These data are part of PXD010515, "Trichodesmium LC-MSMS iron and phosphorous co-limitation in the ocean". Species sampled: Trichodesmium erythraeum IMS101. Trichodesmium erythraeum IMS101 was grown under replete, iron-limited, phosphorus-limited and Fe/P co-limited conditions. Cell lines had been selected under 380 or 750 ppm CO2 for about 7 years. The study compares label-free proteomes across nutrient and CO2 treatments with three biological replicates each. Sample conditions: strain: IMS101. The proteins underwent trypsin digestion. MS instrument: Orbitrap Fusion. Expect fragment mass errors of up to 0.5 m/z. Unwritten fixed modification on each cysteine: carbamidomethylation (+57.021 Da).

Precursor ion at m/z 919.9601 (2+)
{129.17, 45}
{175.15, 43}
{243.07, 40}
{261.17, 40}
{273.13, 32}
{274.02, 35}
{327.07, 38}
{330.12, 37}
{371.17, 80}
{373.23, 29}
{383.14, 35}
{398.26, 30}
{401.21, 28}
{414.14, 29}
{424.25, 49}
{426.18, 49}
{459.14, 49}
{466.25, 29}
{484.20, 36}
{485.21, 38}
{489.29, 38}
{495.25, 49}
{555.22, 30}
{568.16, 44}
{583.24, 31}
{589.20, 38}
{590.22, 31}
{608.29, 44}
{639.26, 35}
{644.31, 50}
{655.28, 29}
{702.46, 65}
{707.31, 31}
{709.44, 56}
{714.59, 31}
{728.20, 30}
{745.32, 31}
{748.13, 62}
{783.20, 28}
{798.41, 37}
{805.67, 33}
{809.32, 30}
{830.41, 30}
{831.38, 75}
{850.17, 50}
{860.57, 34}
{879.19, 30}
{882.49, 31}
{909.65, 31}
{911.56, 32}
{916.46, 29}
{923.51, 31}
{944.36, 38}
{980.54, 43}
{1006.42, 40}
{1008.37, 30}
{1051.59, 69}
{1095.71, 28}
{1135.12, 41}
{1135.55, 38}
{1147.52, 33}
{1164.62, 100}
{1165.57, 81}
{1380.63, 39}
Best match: ASDNASELAGTLTLAYNK (confident)
Modified residues: none
Molecular formula: C78H127N21O30
Calculated monoisotopic mass: 1837.9058 Da
Error: -0.1 ppm
Share of listed intensity explained: 27%
Bonds covered: 11 of 17
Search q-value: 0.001
Source protein: ATP synthase gamma chain (atpG, Q112Z7)
Residues: 277-294
Measured neutral mass: 1837.906 Da
Termini: one end was not made by the enzyme
Residues the ladder does not order: A1-D3, N4-A5, S6-E7, T11-L12, N17-K18
Labelled peaks: y11 (1164.62) | y11 isotope (1165.57) | y10 (1051.59) | y6 (709.44) | b5 (459.14) | y4 (495.25) | y3 (424.25) | y5 (608.29) | y9 (980.54) | y2 (261.17) | y13 (1380.63) | b3 (274.02) | y8 (923.51) | b10 (916.46)